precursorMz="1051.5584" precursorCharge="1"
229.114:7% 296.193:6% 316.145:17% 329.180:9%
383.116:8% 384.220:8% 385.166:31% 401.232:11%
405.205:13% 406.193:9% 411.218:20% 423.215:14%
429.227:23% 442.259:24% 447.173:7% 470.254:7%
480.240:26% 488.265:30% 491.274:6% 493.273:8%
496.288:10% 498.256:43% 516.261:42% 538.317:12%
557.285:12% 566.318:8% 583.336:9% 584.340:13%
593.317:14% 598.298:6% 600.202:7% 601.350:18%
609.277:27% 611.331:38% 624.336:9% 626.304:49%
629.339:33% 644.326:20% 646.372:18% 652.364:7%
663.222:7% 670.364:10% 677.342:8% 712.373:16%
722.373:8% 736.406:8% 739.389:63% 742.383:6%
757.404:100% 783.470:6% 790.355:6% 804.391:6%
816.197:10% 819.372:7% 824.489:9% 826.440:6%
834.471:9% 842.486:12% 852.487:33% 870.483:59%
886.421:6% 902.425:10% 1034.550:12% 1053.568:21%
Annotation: 229.114 [int. DL], 316.145 [b3], 329.180 [int. SIQ], 401.232 [a4], 405.205 [y3-H2O], 411.218 [b4-H2O], 423.215 [y3], 429.227 [b4], 442.259 [int. LSIQ], 488.265 [a5], 498.256 [b5-H2O], 516.261 [b5], 601.350 [a6], 611.331 [b6-H2O], 629.339 [b6], 736.406 [y6], 739.389 [b7-H2O], 757.404 [b7], 842.486 [a8], 852.487 [b8-H2O], 870.483 [b8], 1034.550 [prec-NH3]
Shortlist:
- LSDLSIQIY (98%)
Modifications: none; Theoretical neutral mass: 1050.5597 Da; Matched intensity: 56%; Bond coverage: 6 of 8; Protein's organism: Homo sapiens

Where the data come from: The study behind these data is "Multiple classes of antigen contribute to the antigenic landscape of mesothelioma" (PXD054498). Species of origin: Homo sapiens. Sample conditions: material: pleural effusion cells; clinical group: epithelioid malignant pleural mesothelioma; extract: HLA class I peptides (W6/32 immunoprecipitation). No protease was added before measurement. Acquired on Bruker Daltonics timsTOF series.